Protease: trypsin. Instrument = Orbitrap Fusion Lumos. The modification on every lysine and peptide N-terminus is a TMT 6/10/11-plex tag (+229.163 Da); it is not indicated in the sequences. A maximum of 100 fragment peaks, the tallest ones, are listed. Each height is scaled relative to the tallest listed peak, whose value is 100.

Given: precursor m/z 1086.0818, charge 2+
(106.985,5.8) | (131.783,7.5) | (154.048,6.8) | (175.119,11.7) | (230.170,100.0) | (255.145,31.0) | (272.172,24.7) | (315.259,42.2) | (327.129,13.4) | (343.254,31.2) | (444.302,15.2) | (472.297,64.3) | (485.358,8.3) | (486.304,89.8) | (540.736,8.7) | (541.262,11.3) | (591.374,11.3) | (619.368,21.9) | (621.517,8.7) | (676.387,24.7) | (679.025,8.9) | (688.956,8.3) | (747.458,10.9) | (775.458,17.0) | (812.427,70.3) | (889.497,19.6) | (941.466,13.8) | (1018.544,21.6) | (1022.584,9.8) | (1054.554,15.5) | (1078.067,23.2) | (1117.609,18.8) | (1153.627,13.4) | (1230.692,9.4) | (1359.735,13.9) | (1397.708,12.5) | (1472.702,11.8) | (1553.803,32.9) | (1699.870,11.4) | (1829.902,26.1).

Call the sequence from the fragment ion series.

Precursor: m/z 1086.0818; charge: 2+; neutral mass: 2170.149 Da.

With water plus a proton (19.018) as the starting point, the y ladder from the C-terminus reads:
y1 175.119: +156.101 = R
y2 272.172: +97.053 = P
y4 486.304: +214.132 = possibly L/I + T
y ion 812.427: +326.123 = tentatively Y + Y
y ion 941.466: +129.039 = E
y ion 1054.554: +113.088 = L/I
y ion 1153.627: +99.073 = V
y ion 1699.870: +546.243 = a stretch that the mass alone does not identify
Remaining mass between the last y ion and MH+: 471.29 = possibly E + L/I, after taking off the terminal +229.16

Take a proton (1.007) as the start and read the b series from the N-terminus:
b1 343.254: +342.247 = L/I with the terminal +229.16
b2 472.297: +129.043 = E
b3 619.368: +147.071 = F
b4 676.387: +57.019 = G
b5 775.458: +99.071 = V
b6 889.497: +114.039 = N
b7 1018.544: +129.047 = E
b8 1117.609: +99.065 = V
b9 1230.692: +113.083 = L/I
b10 1359.735: +129.043 = E

That gives LEFGVNEVLE<326.123><214.132>PR; these steps do not settle the rest. Read L as L or I.

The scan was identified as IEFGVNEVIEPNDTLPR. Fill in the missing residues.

326.123 Da is PND, whose residues add up to 326.123.
214.132 Da is TL, whose residues add up to 214.132.
Its calculated mass is 2170.147 Da, and the precursor gives 2170.149.

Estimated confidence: 99%
Assignments: 230.170: cleaved tag | 486.304: y4 | 812.427: y7 | 472.297: b2 | 315.259: a1 | 1553.803: b12-NH3 | 343.254: b1 | 255.145: y2-NH3 | 272.172: y2 | 676.387: b4 | 619.368: b3 | 1018.544: b7 | 889.497: b6 | 1117.609: b8 | 775.458: b5 | 1054.554: y9 | 444.302: a2 | 1359.735: b10 | 941.466: y8 | 1153.627: y10 | 327.129: int(PND) | 175.119: y1 | 1699.870: y15 | 591.374: a3 | 541.262: int(PNDTL) | 747.458: a5 | 1230.692: b9